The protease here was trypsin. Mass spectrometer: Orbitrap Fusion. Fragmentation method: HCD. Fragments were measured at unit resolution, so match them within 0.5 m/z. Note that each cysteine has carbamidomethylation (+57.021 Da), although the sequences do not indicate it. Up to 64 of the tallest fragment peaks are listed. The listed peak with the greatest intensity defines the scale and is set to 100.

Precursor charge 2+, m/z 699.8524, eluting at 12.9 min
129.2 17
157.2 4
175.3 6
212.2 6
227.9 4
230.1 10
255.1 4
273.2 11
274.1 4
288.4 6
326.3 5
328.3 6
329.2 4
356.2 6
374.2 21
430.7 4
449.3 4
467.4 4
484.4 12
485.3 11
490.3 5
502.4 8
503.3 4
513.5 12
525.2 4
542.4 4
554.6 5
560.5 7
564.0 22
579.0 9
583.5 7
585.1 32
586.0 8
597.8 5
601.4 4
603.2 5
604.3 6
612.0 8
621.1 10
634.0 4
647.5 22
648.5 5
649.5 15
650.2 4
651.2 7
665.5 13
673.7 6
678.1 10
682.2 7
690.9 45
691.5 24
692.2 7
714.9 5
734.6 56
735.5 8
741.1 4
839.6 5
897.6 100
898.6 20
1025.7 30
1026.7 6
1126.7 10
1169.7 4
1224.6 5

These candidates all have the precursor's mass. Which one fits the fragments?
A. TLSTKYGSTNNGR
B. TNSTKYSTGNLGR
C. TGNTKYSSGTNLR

C, namely TGNTKYSSGTNLR. Match counts for b and y ions: 4 for A, 3 for B and 20 for C.

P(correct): 0.99
Marked peaks:
y1	175.3
y2	288.4
y5	560.5
y6	647.5
y7	734.6
y8	897.6
y9	1025.7
y9(2+)	513.5
y10	1126.7
y10(2+)	564.0
y11(2+)	621.1
y12(2+)	649.5
b3	273.2
b4	374.2
b5	502.4
b6	665.5
b8	839.6
b12	1224.6
y1-18	157.2
y5-18	542.4
y11-18(2+)	612.0
b3-18	255.1
b4-18	356.2
b5-18	484.4
precursor-18(2+)	690.9
y8 M+1	898.6
y9 M+1	1026.7